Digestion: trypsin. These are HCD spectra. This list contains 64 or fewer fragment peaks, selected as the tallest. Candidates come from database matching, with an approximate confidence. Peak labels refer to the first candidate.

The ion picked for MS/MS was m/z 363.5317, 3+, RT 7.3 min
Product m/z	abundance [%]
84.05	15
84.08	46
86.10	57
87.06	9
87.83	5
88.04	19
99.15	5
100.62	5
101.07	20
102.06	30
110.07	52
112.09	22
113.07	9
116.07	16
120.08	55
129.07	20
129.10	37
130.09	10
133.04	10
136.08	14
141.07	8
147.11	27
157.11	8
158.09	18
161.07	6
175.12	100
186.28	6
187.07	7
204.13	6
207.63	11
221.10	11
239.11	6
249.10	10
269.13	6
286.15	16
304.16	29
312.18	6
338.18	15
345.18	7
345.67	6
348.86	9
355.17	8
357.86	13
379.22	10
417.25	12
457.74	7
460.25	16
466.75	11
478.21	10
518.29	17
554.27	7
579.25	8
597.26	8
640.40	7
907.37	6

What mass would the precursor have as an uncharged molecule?
The expression (m/z − 1.00728) × 3 evaluates to 1087.573 Da.

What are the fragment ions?
84.05 Imm-E-H2O, 86.10 Imm-L/I, 102.06 Imm-E, 112.09 Imm-R-NH3, 157.11 b2²⁺, 158.09 y1-NH3, 175.12 y1, 286.15 b4²⁺, 304.16 y2, 357.86 precursor-NH3³⁺, 417.25 y3, 457.74 b7²⁺, 466.75 y7²⁺, 518.29 y4, 554.27 b4-NH3

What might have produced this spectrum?
  RREETLER: 0.99

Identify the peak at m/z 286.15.
Ion: b4²⁺. m/z: 286.15. Corresponds to the first 4 residues (RREE), charge 2+.